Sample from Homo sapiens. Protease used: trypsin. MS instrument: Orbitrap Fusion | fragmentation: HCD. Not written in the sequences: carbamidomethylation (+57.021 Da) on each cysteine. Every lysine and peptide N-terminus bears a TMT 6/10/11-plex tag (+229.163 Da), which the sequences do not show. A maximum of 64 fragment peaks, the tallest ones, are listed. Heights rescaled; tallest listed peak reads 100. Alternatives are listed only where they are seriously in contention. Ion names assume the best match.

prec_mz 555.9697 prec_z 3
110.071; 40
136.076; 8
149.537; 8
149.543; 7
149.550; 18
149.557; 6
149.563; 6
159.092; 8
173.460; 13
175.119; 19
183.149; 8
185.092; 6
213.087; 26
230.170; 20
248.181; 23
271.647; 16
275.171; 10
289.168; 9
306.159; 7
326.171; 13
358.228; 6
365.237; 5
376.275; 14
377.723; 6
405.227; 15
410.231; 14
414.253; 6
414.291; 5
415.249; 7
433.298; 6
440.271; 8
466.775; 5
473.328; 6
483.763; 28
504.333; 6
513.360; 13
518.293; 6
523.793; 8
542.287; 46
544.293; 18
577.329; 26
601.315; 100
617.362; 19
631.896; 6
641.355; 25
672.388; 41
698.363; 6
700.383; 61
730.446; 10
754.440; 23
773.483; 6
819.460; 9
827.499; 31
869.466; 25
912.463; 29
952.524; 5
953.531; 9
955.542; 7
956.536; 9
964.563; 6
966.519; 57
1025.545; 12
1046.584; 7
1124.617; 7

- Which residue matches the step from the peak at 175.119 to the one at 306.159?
  Gap: 131.040 | Match: methionine (M) | Residue mass: 131.040

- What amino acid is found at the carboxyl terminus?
  It is arginine (R).

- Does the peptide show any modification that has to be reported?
  The answer is no.

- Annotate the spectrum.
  [(175.119, "y1"), (306.159, "y2"), (405.227, "y3"), (542.287, "y4"), (271.647, "y4 2+"), (641.355, "y5"), (754.440, "y6"), (377.723, "y6 2+"), (869.466, "y7"), (966.519, "y8"), (483.763, "y8 2+"), (358.228, "b1"), (415.249, "b2"), (544.293, "b3"), (601.315, "b4"), (700.383, "b5"), (912.463, "b7"), (1025.545, "b8"), (1124.617, "b9"), (672.388, "a5"), (185.092, "internal PD-CO"), (213.087, "internal PD"), (326.171, "internal PDL"), (110.071, "immonium H"), (230.170, "cleaved tag")]

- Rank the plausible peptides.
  {"QGEGVPDLVHVMR": "99%"}